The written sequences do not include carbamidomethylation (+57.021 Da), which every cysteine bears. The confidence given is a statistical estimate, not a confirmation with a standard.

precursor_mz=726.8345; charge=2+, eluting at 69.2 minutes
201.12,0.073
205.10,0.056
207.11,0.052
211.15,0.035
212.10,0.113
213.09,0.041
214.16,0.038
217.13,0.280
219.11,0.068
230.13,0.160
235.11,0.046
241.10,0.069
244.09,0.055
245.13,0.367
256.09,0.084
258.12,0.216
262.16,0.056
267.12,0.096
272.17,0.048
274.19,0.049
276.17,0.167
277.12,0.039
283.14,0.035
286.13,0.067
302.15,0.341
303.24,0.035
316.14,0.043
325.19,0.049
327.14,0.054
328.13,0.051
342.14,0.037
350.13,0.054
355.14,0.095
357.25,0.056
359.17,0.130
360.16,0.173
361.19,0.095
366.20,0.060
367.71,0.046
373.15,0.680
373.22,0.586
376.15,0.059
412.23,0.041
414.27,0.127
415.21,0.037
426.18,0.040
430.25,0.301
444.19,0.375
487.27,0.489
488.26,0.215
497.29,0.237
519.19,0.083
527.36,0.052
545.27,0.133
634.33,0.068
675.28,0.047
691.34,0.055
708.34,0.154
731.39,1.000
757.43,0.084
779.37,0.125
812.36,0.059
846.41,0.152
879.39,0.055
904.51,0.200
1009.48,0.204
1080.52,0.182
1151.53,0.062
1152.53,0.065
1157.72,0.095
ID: DAWAYDPFKGPW - secure, 99%
Error: +2.4 ppm
Share of listed intensity explained: 67%
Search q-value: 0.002
Order not shown by the fragments: D1-W3
Interpreted peaks: 205.10 -> y1; 207.11 -> AY-CO internal; 213.09 -> DP internal; 217.13 -> PF-CO internal; 230.13 -> AW-CO internal; 235.11 -> AY internal; 245.13 -> PF internal; 258.12 -> AW internal; 276.17 -> FK internal; 302.15 -> y2; 350.13 -> AYD internal; 355.14 -> b3-H2O; 359.17 -> y3; 360.16 -> DPF internal; 366.20 -> y6(2+); 373.15 -> b3; 373.22 -> PFK internal; 376.15 -> YDP internal; 426.18 -> b4-H2O; 430.25 -> PFKG internal; 444.19 -> b4; 487.27 -> y4; 634.33 -> y5; 731.39 -> y6; 846.41 -> y7; 1009.48 -> y8; 1080.52 -> y9; 1151.53 -> b10; 1152.53 -> b10+i

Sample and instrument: Organism: Galleria mellonella. The protease used was trypsin. Data were collected on Q Exactive HF.